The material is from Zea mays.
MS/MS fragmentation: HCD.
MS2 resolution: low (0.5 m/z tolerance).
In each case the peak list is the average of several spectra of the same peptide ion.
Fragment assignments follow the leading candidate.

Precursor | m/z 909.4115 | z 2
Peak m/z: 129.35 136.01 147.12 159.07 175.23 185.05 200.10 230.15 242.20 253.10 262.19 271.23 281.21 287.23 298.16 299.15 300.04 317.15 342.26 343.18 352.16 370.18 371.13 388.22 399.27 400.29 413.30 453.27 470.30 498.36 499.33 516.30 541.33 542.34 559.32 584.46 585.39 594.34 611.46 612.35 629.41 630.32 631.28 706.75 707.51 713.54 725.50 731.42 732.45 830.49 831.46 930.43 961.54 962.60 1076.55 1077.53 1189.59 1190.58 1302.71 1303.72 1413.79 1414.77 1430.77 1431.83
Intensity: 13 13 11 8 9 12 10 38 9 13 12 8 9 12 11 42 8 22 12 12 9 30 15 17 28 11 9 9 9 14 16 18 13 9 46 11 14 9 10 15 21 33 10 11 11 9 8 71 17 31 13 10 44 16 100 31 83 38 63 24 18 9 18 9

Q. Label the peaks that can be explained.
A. 1076.55 y(9)+ | 1189.59 y(10)+ | 731.42 y(6)+ | 1302.71 y(11)+ | 559.32 y(4)+ | 961.54 y(8)+ | 299.15 b(3)-H2O+ | 230.15 b(2)+ | 1190.58 y(10)+ 13C | 630.32 y(5)+ | 1077.53 y(9)+ 13C | 830.49 y(7)+ | 370.18 b(4)-H2O+ | 399.27 y(3)+ | 1303.72 y(11)+ 13C | 317.15 b(3)+ | 629.41 b(6)+ | 1413.79 y(12)-NH3+ | 516.30 b(5)+ | 1430.77 y(12)+ | 732.45 y(6)+ 13C | 388.22 b(4)+ | 962.60 y(8)+ 13C | 499.33 b(5)-NH3+ | 612.35 b(6)-NH3+ or y(5)-H2O+ | 498.36 b(5)-H2O+ | 831.46 y(7)+ 13C | 541.33 y(4)-H2O+ | 262.19 y(2)+ | 147.12 y(1)+ | 611.46 b(6)-H2O+ | 631.28 y(5)+ 13C | 1431.83 y(12)+ 13C | 1414.77 y(12)-NH3+ 13C | 725.50 b(7)-NH3+

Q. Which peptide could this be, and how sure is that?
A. DNSAQLLDMVTAC(+57.02)HDK
Confidence: 0.99

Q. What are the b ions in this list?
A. b2, b3, b4, b5 and b6.

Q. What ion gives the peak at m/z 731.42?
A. The ion observed at m/z 731.42 is y(6)+. It represents the last 6 residues (TACHDK), charge 1+.

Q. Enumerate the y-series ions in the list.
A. y1, y2, y3, y4, y5, y6, y7, y8, y9, y10, y11 and y12.